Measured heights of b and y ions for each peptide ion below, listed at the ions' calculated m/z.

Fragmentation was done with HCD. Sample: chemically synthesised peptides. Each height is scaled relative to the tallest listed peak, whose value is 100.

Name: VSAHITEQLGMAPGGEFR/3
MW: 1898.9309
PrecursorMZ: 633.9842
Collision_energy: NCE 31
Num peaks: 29
175.1190 42 y1
187.1077 23 b2
226.1186 5 y3++
283.1401 1 y5++
305.1714 4 b6++
322.1874 10 y2
331.6665 19 y6++
367.1850 2 y7++
369.6927 2 b7++
395.2037 12 b4
433.7220 6 b8++
451.2299 2 y3
490.2640 10 b9++
518.7747 8 b10++
565.2729 16 y5
609.3355 4 b6
619.8135 1 b12++
646.3086 4 y12++
662.3256 100 y6
733.3628 17 y7
738.3781 9 b7
821.9039 1 y15++
864.4033 6 y8
866.4366 12 b8
921.4247 13 y9
979.5208 3 b9
1034.5088 5 y10
1036.5422 20 b10
1238.6198 4 b12

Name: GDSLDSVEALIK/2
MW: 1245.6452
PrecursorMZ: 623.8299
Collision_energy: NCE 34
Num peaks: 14
147.1128 18 y1
173.0557 18 b2
260.0877 40 b3
260.1969 17 y2
373.1718 3 b4
373.2809 11 y3
444.3181 17 y4
488.1987 1 b5
573.3607 23 y5
672.4291 16 y6
759.4611 46 y7
874.4880 100 y8
987.5721 16 y9
1074.6041 6 y10

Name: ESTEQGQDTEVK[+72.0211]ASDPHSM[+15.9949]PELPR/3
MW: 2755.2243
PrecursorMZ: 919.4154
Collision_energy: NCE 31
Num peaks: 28
175.1190 30 y1
217.0819 4 b2
272.1717 31 y2
318.1296 13 b3
385.2558 17 y3
447.1722 18 b4
491.7424 12 y8++
514.2984 12 y4
540.2687 100 y9++
611.3511 52 y5
632.2522 4 b6
641.2982 10 y11++
676.8168 29 y12++
758.3865 7 y6
760.3108 2 b7
776.8748 54 y13++
826.4091 38 y14++
845.4186 20 y7
875.3377 1 b8
998.9677 25 y17++
1062.9969 6 y18++
1079.5303 59 y9
1091.5077 36 y19++
1204.4965 2 b11
1220.0582 7 y21++
1281.5892 10 y11
1291.5636 12 b23++
1651.8108 4 y14

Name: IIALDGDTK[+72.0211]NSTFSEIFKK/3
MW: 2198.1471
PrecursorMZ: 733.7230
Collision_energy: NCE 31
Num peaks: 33
147.1128 51 y1
227.1754 100 b2
275.2078 22 y2
298.2125 47 b3
411.2966 1 b4
422.2762 18 y3
500.2791 1 y8++
535.3602 11 y4
583.3450 1 b6
600.8090 1 b11++
600.8166 1 y10++
664.4028 7 y5
700.8746 7 y11++
751.3985 19 y12++
751.4349 16 y6
808.9119 1 y13++
837.4227 21 y14++
894.9362 39 y15++
898.5033 7 y7
951.4782 17 y16++
986.9968 54 y17++
999.5510 10 y8
1043.5388 4 y18++
1086.5830 19 y9
1113.5786 1 b10
1200.6107 36 b11
1200.6259 36 y10
1301.6583 1 b12
1400.7421 10 y11
1501.7897 4 y12
1664.8014 1 b15
1673.8381 1 y14
1788.8650 1 y15

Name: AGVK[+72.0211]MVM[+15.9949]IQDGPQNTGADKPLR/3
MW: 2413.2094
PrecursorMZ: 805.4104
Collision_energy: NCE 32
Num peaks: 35
129.0659 1 b2
175.1190 3 y1
228.1343 3 b3
288.2030 1 y2
350.2110 1 y6++
378.7218 1 y7++
385.2558 5 y3
403.2010 1 b7++
428.2504 4 b4
486.2671 1 y9++
513.3508 4 y4
559.2908 2 b5
598.8228 1 y11++
627.3335 3 y12++
628.3777 1 y5
658.3229 1 b12++
658.3593 1 b6
699.4148 1 y6
748.8762 2 y14++
756.4363 2 y7
805.3947 100 b7
805.4183 100 y15++
829.8975 1 b15++
857.4839 1 y8
878.9360 3 y16++
928.4702 4 y17++
971.5269 1 y9
993.9904 3 y18++
1015.4877 1 b19++
1094.0485 1 y19++
1099.5854 1 y10
1196.6382 1 y11
1253.6597 4 y12
1368.6866 1 y13
1609.8292 1 y15

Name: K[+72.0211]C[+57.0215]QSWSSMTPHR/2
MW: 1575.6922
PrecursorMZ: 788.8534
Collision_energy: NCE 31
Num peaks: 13
175.1190 100 y1
408.1951 4 y7++
409.2306 79 y3
510.2783 32 y4
544.7507 5 y9++
576.2446 2 b4
641.3188 18 y5
728.3508 33 y6
815.3829 26 y7
1001.4622 28 y8
1088.4941 43 y9
1168.4762 4 b9
1216.5527 30 y10

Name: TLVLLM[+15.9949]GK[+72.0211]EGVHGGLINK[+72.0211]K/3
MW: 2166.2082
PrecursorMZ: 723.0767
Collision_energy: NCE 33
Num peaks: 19
147.1128 32 y1
215.1390 100 b2
314.2074 42 b3
347.2289 24 y2
427.2915 12 b4
461.2718 18 y3
469.7745 8 y8++
565.8099 31 b10++
740.9095 38 y13++
801.4828 33 y7
814.4272 36 y14++
870.9693 34 y15++
927.5113 22 y16++
938.5418 22 y8
977.0455 18 y17++
1094.6317 20 y10
1223.6743 12 y11
1480.7828 8 b14
1480.8118 8 y13

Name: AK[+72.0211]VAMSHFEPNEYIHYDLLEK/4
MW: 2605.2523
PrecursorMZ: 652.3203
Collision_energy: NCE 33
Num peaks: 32
147.1128 42 y1
272.1605 100 b2
276.1554 23 y2
371.2289 20 b3
389.2395 10 y3
442.2660 4 b4
459.2400 35 y7++
502.3235 15 y4
511.9243 3 y12+++
515.7820 6 y8++
526.2415 8 b13+++
597.3137 9 y9++
617.3505 14 y5
649.6476 18 y15+++
678.6583 15 y16+++
718.8564 5 y11++
722.3384 9 y17+++
740.0140 4 b18+++
746.0175 20 y18+++
767.3828 45 y12++
779.0403 35 y19+++
780.4138 39 y6
905.4384 20 y14++
917.4727 52 y7
1017.4838 6 y16++
1030.5568 26 y8
1073.5084 10 b9
1118.5226 4 y18++
1193.6201 7 y9
1413.6467 5 b12
1436.7056 4 y11
1533.7584 10 y12